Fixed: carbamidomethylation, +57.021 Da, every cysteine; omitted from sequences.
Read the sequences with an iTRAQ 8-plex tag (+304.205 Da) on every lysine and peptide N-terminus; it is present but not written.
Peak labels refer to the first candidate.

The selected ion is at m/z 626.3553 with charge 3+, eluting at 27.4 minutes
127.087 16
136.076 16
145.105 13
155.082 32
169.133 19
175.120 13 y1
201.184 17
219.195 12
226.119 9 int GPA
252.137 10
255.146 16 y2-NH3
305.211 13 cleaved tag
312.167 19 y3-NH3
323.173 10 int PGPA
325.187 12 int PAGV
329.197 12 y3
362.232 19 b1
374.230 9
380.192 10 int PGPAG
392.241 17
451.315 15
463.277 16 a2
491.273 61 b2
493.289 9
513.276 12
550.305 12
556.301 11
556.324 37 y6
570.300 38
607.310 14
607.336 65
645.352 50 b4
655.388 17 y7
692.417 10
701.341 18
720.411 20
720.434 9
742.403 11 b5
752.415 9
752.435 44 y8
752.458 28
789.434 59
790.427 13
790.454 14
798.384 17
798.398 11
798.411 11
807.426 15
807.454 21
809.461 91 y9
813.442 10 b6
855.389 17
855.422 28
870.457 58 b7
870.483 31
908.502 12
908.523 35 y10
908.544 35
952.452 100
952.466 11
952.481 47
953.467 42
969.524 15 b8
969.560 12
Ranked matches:
#1 GEPGPAGVVGPVGAVGPR [99%]
Molecular formula: C76[13C]7H137N24[15N]O24 | Calculated mass: 1876.0473 Da | Precursor error: -1.7 ppm | Explained intensity: 38% | Protein: Fibrillar collagen NC1 domain-containing protein (COL1A2, A0ABI7WFR3) | Protein positions: 980-997 | Taxon: Felis catus

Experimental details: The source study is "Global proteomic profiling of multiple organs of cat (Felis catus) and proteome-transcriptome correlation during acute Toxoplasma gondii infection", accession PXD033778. Species sampled: Felis catus. Conditions of this sample: time: 7 days post-infection. Proteins were cut into peptides with trypsin. MS instrument: TripleTOF 5600.